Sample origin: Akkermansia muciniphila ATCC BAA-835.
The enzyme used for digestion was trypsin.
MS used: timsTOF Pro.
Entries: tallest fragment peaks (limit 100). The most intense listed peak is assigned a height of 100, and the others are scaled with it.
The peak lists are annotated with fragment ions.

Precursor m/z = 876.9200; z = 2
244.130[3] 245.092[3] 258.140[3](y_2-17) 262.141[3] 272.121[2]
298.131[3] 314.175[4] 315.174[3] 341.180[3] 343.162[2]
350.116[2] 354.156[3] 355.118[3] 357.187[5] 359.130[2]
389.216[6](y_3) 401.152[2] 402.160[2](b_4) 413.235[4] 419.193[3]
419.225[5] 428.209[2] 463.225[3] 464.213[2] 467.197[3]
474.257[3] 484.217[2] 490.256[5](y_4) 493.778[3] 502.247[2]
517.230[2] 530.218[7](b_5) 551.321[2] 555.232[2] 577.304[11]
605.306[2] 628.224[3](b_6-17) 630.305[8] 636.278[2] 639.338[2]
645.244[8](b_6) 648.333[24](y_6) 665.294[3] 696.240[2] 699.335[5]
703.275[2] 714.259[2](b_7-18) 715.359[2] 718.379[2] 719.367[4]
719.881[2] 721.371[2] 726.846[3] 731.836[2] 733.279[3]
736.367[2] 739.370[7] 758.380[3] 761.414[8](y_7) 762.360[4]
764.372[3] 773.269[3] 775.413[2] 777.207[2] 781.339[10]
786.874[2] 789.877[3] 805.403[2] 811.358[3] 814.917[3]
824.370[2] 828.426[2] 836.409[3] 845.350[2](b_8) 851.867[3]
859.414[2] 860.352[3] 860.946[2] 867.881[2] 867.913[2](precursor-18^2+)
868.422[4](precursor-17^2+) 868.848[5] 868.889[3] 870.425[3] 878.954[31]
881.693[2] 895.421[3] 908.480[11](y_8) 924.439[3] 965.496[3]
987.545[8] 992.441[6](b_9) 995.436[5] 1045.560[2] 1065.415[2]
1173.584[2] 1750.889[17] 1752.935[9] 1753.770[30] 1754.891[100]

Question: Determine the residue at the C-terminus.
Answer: Lysine, i.e. K.

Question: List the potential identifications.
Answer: GSEQQDSIFLGTTNQK
Confidence in the match: 99%

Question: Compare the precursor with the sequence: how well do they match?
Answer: The theoretical m/z is 876.9236, which gives an error of -4.1 ppm.

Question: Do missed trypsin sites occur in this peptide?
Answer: There are none.